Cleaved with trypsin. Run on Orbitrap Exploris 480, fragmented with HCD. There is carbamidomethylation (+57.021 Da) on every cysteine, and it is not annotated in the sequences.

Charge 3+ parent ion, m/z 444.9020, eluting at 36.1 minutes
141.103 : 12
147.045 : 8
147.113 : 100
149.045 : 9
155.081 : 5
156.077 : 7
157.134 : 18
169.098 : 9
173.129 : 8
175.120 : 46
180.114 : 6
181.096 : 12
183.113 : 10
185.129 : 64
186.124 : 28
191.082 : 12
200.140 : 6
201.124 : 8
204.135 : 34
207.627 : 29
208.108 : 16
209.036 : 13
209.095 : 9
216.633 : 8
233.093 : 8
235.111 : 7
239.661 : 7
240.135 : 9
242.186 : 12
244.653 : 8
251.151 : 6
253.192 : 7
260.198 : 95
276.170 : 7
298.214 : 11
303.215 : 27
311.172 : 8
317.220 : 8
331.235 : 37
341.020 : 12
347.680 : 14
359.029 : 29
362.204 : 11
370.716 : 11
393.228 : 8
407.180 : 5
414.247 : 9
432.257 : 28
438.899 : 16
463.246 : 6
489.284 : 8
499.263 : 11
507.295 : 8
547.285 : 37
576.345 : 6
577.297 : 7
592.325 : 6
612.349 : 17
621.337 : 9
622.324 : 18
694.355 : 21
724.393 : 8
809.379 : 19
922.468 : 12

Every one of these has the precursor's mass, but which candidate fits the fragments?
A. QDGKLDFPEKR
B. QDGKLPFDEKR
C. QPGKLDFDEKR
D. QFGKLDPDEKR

Answer C: QPGKLDFDEKR.

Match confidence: 99%
Explained peaks: 175.12 = y1+ | 207.63 = y3-H2O++ | 208.11 = b2-H2O+ | 209.10 = b2-NH3+ | 216.63 = y3++ | 303.22 = y2+ | 311.17 = b6-H2O++ | 347.68 = y5++ | 393.23 = b4-H2O+ | 414.25 = y3-H2O+ | 432.26 = y3+ | 438.90 = precursor-H2O+++ | 507.30 = b5-NH3+ | 547.29 = y4+ | 621.34 = b6-H2O+ | 622.32 = b6-NH3+ | 694.36 = y5+ | 809.38 = y6+ | 922.47 = y7+